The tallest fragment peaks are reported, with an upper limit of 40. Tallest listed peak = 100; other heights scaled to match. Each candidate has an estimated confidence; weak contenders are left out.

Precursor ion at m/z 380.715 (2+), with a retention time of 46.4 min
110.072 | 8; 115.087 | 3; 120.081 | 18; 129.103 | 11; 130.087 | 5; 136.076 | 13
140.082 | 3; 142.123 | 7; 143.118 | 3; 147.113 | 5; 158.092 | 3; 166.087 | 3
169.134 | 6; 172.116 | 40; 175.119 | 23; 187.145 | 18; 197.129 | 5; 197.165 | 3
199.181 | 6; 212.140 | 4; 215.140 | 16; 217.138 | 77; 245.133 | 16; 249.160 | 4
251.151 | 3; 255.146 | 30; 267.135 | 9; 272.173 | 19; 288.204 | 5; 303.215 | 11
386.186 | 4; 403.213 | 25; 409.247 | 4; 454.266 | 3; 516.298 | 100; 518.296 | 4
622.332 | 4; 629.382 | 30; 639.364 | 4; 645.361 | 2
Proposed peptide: MLIMPR, very strong, 99%
Chemical formula: C33H61N9O7S2; Bond coverage: 5 of 5; Protein: DNA-directed RNA polymerase I subunit RPA2 (POLR1B, Q9H9Y6); Taxon: Homo sapiens; Neutral mass: 759.415 Da; Order not shown by the fragments: none
Annotated peaks: y_1 175.12, y_2 272.17, y_3 403.21, y_4 516.30, y_5 629.38, b_2 245.13, y_1-17 158.09, y_2-17 255.15, y_3-17 386.19, a_2 217.14

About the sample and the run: The sample was taken from Homo sapiens. Peptides were generated by digestion with trypsin. Fragmentation by HCD.